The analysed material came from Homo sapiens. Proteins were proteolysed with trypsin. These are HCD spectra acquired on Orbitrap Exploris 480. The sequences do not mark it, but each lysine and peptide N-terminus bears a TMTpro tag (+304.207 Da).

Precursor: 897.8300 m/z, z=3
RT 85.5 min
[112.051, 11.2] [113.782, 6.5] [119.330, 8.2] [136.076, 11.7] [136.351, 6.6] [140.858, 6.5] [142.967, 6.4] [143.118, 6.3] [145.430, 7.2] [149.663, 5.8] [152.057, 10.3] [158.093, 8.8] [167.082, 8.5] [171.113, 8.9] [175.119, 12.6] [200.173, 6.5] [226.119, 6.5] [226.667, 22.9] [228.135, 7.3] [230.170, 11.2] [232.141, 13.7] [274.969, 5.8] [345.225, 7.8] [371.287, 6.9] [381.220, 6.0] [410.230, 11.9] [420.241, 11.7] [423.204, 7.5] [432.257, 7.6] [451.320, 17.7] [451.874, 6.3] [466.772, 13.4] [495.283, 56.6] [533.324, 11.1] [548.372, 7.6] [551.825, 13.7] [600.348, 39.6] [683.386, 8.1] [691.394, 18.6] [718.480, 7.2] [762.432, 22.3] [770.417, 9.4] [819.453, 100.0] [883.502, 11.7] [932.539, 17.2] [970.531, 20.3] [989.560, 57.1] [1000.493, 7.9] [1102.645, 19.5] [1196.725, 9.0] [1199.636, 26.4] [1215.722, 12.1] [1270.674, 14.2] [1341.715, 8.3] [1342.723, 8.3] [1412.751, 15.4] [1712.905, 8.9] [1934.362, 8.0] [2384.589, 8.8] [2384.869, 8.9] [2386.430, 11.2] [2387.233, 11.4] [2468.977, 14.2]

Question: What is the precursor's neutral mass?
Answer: 2690.468 Da, which is the difference m/z − 1.00728 multiplied by 3.

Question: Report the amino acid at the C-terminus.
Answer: R = arginine.

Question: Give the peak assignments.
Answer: GI-CO internal (143.12); y1-NH3+ (158.09); GI internal (171.11); y1+ (175.12); GIG internal (228.14); y2+ (232.14); y3+ (345.23); b1+ (420.24); y4+ (432.26); b2+ (533.32); y6+ (600.35); y7-CH4SO+ (683.39); b4+ (691.39); b5+ (762.43); y8-CH4SO+ (770.42); b6+ (819.45); y9-CH4SO+ (883.50); b7+ (932.54); y10-CH4SO+ (970.53); b8+ (989.56); b9+ (1102.65); y12-CH4SO+ (1199.64); b10+ (1215.72); y13-CH4SO+ (1270.67); y14-CH4SO+ (1341.72); y14-CH4SO+ isotope (1342.72); y15-CH4SO+ (1412.75)

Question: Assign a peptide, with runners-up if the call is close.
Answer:
1. DLSAAGIGLLAAATQSLSM(+15.99)PASLGR	firm, 99%